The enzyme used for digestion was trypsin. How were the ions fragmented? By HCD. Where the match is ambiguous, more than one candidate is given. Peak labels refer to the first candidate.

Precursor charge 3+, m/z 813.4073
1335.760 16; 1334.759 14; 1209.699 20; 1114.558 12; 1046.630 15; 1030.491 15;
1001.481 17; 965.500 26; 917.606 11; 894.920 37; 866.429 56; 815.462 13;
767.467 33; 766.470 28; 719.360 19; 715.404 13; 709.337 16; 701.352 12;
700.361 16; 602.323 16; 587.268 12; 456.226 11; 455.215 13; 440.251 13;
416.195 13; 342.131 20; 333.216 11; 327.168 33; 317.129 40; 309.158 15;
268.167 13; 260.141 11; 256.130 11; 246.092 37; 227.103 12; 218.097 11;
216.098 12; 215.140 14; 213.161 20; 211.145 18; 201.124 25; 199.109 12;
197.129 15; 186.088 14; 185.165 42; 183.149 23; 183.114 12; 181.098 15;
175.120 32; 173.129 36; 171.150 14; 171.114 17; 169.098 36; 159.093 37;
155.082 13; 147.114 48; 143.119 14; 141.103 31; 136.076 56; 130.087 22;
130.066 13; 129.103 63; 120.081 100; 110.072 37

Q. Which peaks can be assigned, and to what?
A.
  147.114 y1 +K
  719.360 y6
  866.429 y7 +F
  965.500 y8 +V
  171.114 b2 +LG
  268.167 b3 +P
  456.226 b5 +GM
  587.268 b6 +M
  700.361 b7 +I
  1001.481 b10 +SVD
  1114.558 b11 +L
  129.103 y1-H2O
  130.087 y1-NH3
  701.352 y6-H2O
  143.119 a2
  120.081 imm F

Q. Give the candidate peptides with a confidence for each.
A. LGPGMMISVDLSSGQVFENTEVK (90%)

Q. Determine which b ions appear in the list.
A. b2, b3, b5, b6, b7, b10 and b11.

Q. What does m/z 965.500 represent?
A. m/z 965.500 is due to y8, that is, the last 8 residues (VFENTEVK), charge 1+.